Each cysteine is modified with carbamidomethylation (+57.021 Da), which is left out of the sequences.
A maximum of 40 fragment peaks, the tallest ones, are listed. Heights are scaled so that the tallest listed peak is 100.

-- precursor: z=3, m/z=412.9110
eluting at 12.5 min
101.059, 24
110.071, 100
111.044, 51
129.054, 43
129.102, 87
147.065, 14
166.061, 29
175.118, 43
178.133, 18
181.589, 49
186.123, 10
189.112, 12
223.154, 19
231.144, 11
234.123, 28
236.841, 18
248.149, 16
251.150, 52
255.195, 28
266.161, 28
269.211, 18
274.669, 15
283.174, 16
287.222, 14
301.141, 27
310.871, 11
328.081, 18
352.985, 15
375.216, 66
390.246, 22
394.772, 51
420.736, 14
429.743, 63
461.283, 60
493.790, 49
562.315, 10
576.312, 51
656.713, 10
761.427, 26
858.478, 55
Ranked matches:
  LHKPGKDASKR - 99%
Modified residues: none
Formula: C53H93N19O15
Protein: Myelin protein P0 (MPZ, P25189)
Order taken from the database: G5-K6, S9-K10
Ions assigned: imm H at 110.071, y1 at 175.118, int. GK at 186.123, a2 at 223.154, y4 2+ at 231.144, b2 at 251.150, int. HK at 266.161, int. KPG at 283.174, y10 3+ at 375.216, y3 at 390.246, y8-H2O 2+ at 420.736, y8 2+ at 429.743, y4 at 461.283, y9 2+ at 493.790, y10 2+ at 562.315, y5 at 576.312, y7 at 761.427, y8 at 858.478

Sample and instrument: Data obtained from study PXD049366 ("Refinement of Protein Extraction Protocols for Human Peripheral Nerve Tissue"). Species sampled: Homo sapiens. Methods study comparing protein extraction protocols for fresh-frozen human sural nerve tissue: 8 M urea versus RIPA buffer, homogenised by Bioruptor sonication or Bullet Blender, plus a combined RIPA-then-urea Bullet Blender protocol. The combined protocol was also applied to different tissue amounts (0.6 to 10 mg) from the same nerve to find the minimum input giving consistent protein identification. Conditions of this sample: material: sural nerve tissue, fresh frozen; extract: RIPA buffer then 8 M urea, Bullet Blender; dose: 600 µg tissue. Proteins were subjected to digestion with trypsin. Setup: Orbitrap Eclipse, HCD.